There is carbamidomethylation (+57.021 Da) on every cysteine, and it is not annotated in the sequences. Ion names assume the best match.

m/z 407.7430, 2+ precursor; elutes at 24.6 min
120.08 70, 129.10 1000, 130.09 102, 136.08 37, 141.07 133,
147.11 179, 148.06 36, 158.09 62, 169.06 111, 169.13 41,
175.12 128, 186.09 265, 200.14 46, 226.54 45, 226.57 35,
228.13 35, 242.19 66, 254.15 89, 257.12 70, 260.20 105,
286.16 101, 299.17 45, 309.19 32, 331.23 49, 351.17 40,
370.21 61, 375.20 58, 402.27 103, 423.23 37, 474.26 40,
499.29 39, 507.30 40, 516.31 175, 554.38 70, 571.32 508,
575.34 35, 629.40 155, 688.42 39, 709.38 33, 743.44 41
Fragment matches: y1 +K 147.11, y2 +L 260.20, y3 +A 331.23, y4 +A 402.27, y5 +N 516.31, y6 +I 629.40, y7 +N 743.44, b2 +AN 186.09, b3 +I 299.17, y1-H2O 129.10, y1-NH3 130.09, y2-H2O 242.19, y5-NH3 499.29, b2-NH3 169.06, a2 158.09, internal NAA 257.12, internal INAA 370.21
Sequence: ANINAALK
Match confidence: very strong
Runners-up: none close
PTMs: none | Theoretical neutral mass: 813.4709 Da | Intensity explained: 60% | Bond coverage: 7 of 7 | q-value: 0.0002

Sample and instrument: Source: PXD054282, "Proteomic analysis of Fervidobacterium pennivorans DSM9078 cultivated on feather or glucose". Species sampled: Fervidobacterium pennivorans DSM 9078. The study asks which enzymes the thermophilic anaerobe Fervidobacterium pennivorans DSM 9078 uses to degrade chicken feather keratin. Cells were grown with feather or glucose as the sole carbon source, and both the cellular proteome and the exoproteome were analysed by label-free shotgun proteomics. Conditions of this sample: strain: DSM 9078; genome: CP003260. The protease here was trypsin. MS instrument: Orbitrap Exploris 480.